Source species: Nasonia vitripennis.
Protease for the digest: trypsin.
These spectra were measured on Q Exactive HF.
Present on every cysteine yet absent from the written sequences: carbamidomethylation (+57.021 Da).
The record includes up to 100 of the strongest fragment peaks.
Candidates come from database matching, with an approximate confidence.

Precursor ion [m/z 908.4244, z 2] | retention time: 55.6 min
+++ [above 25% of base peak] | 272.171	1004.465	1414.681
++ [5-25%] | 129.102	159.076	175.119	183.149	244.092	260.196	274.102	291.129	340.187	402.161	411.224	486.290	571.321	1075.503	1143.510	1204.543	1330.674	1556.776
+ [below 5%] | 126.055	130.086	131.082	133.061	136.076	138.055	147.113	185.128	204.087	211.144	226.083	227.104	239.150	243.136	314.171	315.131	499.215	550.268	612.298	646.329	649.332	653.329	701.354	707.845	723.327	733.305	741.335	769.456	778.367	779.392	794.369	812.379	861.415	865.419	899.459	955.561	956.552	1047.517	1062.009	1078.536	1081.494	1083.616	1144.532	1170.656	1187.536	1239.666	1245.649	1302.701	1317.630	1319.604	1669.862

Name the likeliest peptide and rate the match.
SADQPIEAPEEVYDPR
P(correct): 99%

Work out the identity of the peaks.
m/z 272.17: y2
m/z 1004.47: y8
m/z 1414.68: y12
m/z 1075.50: y9
m/z 1204.54: y10
m/z 244.09: internal-DQ
m/z 274.10: b3
m/z 402.16: b4
m/z 159.08: b2
m/z 175.12: y1
m/z 340.19: internal-PIE
m/z 411.22: internal-PIEA
m/z 183.15: internal-PI-CO
m/z 733.31: internal-PEEVYD
m/z 1317.63: y11
m/z 227.10: internal-PE
m/z 812.38: b8
m/z 131.08: a2
m/z 211.14: internal-PI
m/z 136.08: Imm-Y
m/z 649.33: y5
m/z 612.30: b6
m/z 499.22: b5
m/z 707.85: y12^2
m/z 315.13: internal-ADQ
m/z 778.37: y6
m/z 723.33: b7-H2O
m/z 314.17: internal-IEA
m/z 741.34: b7
m/z 794.37: b8-H2O
Probable second peptide in the scan: VRLSDVVSVQSCPEIK/2 at m/z 908.49, with y1 147.11, y2 260.20, y4 486.29, b5 571.32, b7 769.46, y7 861.42, b9 955.56, y9 1047.52, b10 1083.62, y11 1245.65, b12 1330.67, b14 1556.78, b15 1669.86